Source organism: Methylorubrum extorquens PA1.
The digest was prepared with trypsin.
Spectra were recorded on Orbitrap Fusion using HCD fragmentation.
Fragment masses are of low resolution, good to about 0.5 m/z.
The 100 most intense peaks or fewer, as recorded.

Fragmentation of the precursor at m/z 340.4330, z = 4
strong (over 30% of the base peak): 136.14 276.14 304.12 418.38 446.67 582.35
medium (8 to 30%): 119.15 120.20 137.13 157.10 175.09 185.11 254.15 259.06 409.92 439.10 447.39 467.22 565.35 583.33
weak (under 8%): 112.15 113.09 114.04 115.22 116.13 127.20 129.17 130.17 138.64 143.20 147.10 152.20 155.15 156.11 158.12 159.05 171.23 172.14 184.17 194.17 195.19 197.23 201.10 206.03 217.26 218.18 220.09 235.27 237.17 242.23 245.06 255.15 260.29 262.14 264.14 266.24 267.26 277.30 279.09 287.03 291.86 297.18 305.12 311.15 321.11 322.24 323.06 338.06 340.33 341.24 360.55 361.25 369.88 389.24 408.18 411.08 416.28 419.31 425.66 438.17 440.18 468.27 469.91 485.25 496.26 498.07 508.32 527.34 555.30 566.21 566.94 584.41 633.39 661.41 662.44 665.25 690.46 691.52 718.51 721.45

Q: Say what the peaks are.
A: 175.09 y1+, 338.06 y2+, 485.25 y3+, 582.35 y4+, 418.38 y6++, 446.67 y7++, 304.12 b2+, 467.22 b3+, 157.10 y1-H2O+, 565.35 y4-NH3+, 276.14 a2+, 439.10 a3+, 120.20 immonium F, 136.14 immonium Y, 566.21 y4-NH3+ isotope, 583.33 y4+ isotope

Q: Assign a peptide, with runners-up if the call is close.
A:
1. RFYGPRPFYR (99%)

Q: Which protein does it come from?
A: Uncharacterized protein (KEC54_14535, A0AAX3W8S4), residues 62 to 71 (not unique: other genes encoding it, 1).

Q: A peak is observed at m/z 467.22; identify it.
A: mz=467.22; ion=b3+; description=the first 3 residues (RFY), charge 1+